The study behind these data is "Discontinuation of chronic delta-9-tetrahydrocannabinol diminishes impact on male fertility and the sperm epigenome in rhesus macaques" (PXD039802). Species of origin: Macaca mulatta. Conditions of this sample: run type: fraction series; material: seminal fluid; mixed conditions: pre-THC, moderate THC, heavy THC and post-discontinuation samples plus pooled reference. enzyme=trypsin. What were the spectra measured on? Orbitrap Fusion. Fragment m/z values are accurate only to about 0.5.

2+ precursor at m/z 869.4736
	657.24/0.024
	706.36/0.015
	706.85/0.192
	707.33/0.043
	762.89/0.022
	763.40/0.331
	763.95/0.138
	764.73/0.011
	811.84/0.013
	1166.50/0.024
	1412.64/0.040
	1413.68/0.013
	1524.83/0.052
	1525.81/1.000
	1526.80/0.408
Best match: [TMTpro]-SFLNEDGVFVIPP
Conf.: very likely
Lower-ranked matches: n/a
PTMs: a TMTpro tag on the N-terminus
Molecular formula: C76[13C]7H125N15[15N]2O23
Explained intensity: 64%
Cleavages seen: 3 of 12
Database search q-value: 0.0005
Precursor neutral mass: 1736.933 Da
Order not shown by the fragments: S1-V8, F9-V10
What each peak is:
m/z 1166.50: b8
m/z 1412.64: b10
m/z 1525.81: b11
m/z 1413.68: b10 isotope
m/z 1526.80: b11 isotope